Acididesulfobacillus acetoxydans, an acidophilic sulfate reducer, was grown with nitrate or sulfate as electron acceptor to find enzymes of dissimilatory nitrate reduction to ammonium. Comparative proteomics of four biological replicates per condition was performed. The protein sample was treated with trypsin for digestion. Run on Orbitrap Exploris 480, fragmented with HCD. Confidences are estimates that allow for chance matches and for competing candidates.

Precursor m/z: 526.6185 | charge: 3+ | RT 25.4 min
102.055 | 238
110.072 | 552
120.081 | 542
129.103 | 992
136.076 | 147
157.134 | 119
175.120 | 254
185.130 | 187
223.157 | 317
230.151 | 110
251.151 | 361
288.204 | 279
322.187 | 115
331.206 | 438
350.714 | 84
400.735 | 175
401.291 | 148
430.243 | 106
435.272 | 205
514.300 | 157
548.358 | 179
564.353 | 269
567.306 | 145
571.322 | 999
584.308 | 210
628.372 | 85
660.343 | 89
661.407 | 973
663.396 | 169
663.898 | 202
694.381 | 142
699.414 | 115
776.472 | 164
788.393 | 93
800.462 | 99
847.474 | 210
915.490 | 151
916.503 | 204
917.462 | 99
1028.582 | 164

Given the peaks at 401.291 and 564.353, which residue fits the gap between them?
Observed difference: 163.062. Matching residue: tyrosine (Y). Residue mass: 163.063.

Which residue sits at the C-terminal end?
The residue is arginine (R).

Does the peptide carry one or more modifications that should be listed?
No reportable modification.

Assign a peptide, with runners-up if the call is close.
GTKEPAFGEPYLLR (prob. 99%)

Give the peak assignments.
* 102.055 = immonium E
* 120.081 = immonium F
* 136.076 = immonium Y
* 175.120 = y1
* 288.204 = y2
* 331.206 = y5²⁺
* 401.291 = y3
* 564.353 = y4
* 584.308 = b6
* 661.407 = y5
* 788.393 = b8
* 847.474 = y7
Probable second peptide in the scan: HLALILDTKGPEIR [z=3] - b2 251.151, b3 322.187, b4 435.272, y4 514.300, b5 548.358, y5 571.322, y6 699.414, b7 776.472, y7 800.462, y8 915.490, y9 1028.582